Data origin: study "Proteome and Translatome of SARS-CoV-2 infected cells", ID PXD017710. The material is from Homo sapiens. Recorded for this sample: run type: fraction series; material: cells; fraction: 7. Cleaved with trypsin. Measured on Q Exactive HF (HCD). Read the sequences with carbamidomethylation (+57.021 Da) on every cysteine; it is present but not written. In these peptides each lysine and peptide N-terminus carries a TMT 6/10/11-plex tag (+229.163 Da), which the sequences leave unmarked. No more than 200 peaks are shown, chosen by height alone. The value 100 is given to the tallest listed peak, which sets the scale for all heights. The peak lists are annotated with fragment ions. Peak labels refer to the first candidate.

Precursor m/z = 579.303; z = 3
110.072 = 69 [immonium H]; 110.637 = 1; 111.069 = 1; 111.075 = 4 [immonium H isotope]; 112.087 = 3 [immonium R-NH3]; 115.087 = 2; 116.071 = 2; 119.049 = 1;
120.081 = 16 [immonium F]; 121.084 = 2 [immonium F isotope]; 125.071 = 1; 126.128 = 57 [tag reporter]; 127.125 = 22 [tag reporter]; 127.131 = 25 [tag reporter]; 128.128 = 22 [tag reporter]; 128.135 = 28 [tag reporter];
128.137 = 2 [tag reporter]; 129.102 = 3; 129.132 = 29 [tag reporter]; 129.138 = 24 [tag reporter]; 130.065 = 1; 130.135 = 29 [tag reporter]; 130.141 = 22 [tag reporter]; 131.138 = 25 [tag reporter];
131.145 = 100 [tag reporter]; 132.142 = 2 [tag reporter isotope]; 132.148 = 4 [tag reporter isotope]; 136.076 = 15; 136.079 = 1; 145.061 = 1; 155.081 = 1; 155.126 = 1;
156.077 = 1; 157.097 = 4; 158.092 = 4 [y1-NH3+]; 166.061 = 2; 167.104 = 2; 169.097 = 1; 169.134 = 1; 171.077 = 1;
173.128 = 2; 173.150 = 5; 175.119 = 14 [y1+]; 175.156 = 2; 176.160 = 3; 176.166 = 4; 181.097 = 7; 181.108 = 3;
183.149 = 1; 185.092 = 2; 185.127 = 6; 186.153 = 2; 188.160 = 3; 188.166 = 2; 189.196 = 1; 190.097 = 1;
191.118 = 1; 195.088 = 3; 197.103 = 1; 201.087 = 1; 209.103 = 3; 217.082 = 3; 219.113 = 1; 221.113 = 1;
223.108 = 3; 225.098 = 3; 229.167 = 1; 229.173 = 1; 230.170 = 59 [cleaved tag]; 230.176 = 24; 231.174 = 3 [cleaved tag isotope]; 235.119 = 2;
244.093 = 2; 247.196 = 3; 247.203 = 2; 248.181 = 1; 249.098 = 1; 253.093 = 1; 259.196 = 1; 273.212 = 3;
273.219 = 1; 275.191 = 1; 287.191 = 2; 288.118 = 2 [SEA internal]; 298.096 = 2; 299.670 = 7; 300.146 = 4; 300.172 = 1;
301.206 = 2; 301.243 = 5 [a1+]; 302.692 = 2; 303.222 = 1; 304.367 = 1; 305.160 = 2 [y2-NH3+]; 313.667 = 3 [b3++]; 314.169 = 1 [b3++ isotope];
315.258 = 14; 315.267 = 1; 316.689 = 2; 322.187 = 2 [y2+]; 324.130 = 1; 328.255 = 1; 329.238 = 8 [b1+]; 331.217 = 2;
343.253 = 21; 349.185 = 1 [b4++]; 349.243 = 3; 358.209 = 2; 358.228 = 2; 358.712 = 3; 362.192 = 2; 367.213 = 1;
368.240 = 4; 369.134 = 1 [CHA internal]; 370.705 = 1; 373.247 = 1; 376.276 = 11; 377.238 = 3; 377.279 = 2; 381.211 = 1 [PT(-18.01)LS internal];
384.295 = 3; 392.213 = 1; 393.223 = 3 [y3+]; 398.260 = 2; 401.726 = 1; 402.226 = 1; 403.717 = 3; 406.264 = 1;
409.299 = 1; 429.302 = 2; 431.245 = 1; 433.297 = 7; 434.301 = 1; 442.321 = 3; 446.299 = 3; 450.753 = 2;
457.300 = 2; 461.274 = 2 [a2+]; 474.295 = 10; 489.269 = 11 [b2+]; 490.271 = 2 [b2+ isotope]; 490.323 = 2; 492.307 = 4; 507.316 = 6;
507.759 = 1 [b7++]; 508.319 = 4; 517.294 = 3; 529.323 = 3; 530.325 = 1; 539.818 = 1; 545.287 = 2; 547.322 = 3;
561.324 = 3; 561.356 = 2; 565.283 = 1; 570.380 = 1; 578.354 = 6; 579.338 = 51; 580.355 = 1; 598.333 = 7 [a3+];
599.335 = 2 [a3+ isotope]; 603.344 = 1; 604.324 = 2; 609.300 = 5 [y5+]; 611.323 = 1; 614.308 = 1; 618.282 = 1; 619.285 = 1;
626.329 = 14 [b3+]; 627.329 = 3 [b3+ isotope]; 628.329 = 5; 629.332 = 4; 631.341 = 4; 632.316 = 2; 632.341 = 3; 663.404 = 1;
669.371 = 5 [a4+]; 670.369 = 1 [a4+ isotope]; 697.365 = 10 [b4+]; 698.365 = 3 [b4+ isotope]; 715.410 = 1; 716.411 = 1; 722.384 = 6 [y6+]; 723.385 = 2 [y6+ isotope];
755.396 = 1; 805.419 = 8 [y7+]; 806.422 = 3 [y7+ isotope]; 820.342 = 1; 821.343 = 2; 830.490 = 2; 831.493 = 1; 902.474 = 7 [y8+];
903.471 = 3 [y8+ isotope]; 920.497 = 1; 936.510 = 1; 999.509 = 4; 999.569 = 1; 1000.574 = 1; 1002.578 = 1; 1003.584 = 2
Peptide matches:
- VCHAHPT(-18.01)LSEAFR	90%
Calculated mass: 1734.8827 Da
Intensity explained: 61%
Cleavages seen: 11 of 12
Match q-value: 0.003
Source protein: Dihydrolipoyl dehydrogenase, mitochondrial (DLD, P09622)
Location: 483-495
Neutral mass: 1734.887 Da
Stretches of unproven order: S9-E10